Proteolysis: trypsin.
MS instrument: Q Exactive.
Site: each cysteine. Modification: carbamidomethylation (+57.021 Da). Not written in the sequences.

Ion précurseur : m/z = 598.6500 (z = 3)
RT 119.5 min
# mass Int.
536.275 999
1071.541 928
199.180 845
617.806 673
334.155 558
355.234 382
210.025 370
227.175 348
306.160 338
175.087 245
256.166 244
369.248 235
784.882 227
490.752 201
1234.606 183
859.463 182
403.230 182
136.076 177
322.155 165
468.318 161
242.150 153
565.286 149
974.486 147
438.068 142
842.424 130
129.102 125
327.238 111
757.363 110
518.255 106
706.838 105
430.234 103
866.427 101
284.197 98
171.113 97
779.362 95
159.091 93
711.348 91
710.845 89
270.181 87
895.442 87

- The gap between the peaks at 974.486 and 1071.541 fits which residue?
  The separation is 97.055, consistent with proline (P) at residue mass 97.053.

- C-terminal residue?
  Arginine, i.e. R.

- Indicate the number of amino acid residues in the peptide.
  14 residues.

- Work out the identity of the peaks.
  136.076	imm. Y
159.091	imm. W
199.180	a2
227.175	b2
306.160	internal-FW-28
334.155	internal-FW
403.230	y3
430.234	y7(2+)
518.255	y4
536.275	y9(2+)
617.806	y10(2+)
710.845	y11(2+)
711.348	y11(2+) isotope
859.463	y7
974.486	y8
1071.541	y9
1234.606	y10

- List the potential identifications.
  LIFWYPDVNKDVER [0.90]

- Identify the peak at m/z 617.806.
  The ion at m/z 617.806 is y10(2+), corresponding to the last 10 residues (YPDVNKDVER), charge 2+.

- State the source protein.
  YitH/HolE acetyltransferase (GNAT) domain-containing protein (CELE_ZK228.3, O46009), residues 252 to 265.

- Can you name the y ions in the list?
  y3, y4, y7, y8, y9, y10 and y11.

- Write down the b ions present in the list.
  b2.